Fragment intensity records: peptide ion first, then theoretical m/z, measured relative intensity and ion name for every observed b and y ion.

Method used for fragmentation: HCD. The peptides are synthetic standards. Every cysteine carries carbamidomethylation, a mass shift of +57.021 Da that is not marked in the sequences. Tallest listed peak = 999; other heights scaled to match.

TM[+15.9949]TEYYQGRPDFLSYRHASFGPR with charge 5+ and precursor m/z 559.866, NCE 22
249.090 753 b2
329.193 110 y3
393.200 147 y10 3+
430.895 176 y11 3+
476.262 259 y4
479.181 139 b4
479.918 320 y12 3+
545.781 594 y9 2+
589.297 999 y10 2+
621.652 559 y16 3+
642.244 149 b5
645.839 122 y11 2+
664.338 940 y17 3+
679.788 302 b11 2+
718.692 218 y18 3+
719.373 411 y12 2+
721.330 142 b17 3+
753.322 427 b12 2+
773.047 939 y19 3+

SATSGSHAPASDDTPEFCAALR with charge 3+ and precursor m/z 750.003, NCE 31
159.076 168 b2
175.119 168 y1
260.124 64 b3
288.203 65 y2
359.240 60 y3
430.277 151 y4
482.239 984 y8 2+
532.763 78 y9 2+
590.308 265 y5
592.744 61 b13 2+
628.269 72 b7
643.268 84 b14 2+
699.306 352 b8
737.376 540 y6
796.358 42 b9
866.419 336 y7
867.396 189 b10
954.428 61 b11
963.472 999 y8
1064.519 75 y9
1069.454 58 b12
1184.481 153 b13
1285.529 216 b14

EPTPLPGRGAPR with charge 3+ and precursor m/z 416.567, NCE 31
175.119 22 y1
227.103 5 b2
272.172 9 y2
278.669 5 y5 2+
307.180 28 y6 2+
355.706 999 y7 2+
400.230 23 y4
412.248 198 y8 2+
460.775 906 y9 2+
511.299 265 y10 2+
537.291 4 b11 2+
559.825 11 y11 2+
710.406 23 y7

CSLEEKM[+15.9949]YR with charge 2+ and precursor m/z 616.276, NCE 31
175.119 415 y1
248.070 790 b2
338.182 148 y2
361.154 240 b3
485.218 388 y3
492.745 506 y7 2+
613.313 200 y4
742.355 999 y5
871.398 946 y6
984.482 716 y7

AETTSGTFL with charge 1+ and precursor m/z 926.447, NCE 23
201.087 29 b2
279.170 117 y2
302.135 52 b3
380.218 31 y3
403.182 66 b4
437.239 71 y4
490.214 187 b5
524.271 399 y5
547.236 238 b6
625.319 262 y6
648.284 999 b7
726.367 345 y7
795.352 713 b8

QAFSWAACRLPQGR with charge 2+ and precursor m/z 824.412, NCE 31
175.119 541 y1
200.103 358 b2
232.140 139 y2
347.171 446 b3
457.252 999 y4
570.336 396 y5
651.330 99 y11 2+
724.864 258 y12 2+
760.383 112 y13 2+
886.468 83 y7
1078.489 364 b9
1191.573 244 b10
1473.706 100 b13

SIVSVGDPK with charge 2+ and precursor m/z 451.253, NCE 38
147.113 97 y1
201.123 218 b2
244.166 999 y2
258.145 1 y5 2+
300.192 13 b3
359.193 7 y3
387.224 4 b4
416.214 49 y4
515.282 46 y5
602.314 109 y6
701.383 70 y7

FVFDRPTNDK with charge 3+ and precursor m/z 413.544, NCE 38
147.113 999 y1
247.144 78 b2
262.140 203 y2
477.230 64 y4
496.743 155 y8 2+
574.283 186 y5
730.384 80 y6
845.411 170 y7

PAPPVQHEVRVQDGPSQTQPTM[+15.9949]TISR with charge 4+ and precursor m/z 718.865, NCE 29
169.097 14 b2
175.119 29 y1
262.151 43 y2
266.150 33 b3
362.687 12 y6 2+
364.198 13 b7 2+
375.235 24 y3
411.213 444 y7 2+
428.719 37 b8 2+
462.271 9 b5
475.242 14 y8 2+
476.283 51 y4
478.253 10 b9 2+
485.256 6 b13 3+
504.264 53 b14 3+
525.766 13 y9 2+
536.615 29 b15 3+
556.304 43 b10 2+
565.625 164 b16 3+
590.330 24 b6
605.838 11 b11 2+
608.311 146 b17 3+
623.318 54 y5
633.311 22 y11 2+
641.994 263 b18 3+
669.867 43 b12 2+
673.009 43 y18 3+
684.680 47 b19 3+
710.348 190 y13 2+
724.366 68 y6
727.381 154 b13 2+
727.389 154 b7
755.892 203 b14 2+
804.396 40 y21 3+
804.418 40 b15 2+
821.419 999 y7
847.934 224 b16 2+
856.431 43 b8
911.963 324 b17 2+
949.477 90 y8
962.487 128 b18 2+
1009.010 13 y18 2+
1026.516 164 b19 2+
1050.525 62 y9

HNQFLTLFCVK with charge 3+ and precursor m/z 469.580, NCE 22
147.113 21 y1
246.181 22 y2
252.109 22 b2
264.122 220 b4 2+
277.144 16 y4 2+
320.664 147 b5 2+
333.686 194 y5 2+
371.188 343 b6 2+
380.168 319 b3
384.210 131 y6 2+
406.212 81 y3
440.752 14 y7 2+
527.236 922 b4
553.280 774 y4
640.320 319 b5
666.364 502 y5
741.368 167 b6
767.412 999 y6
854.452 22 b7
880.496 59 y7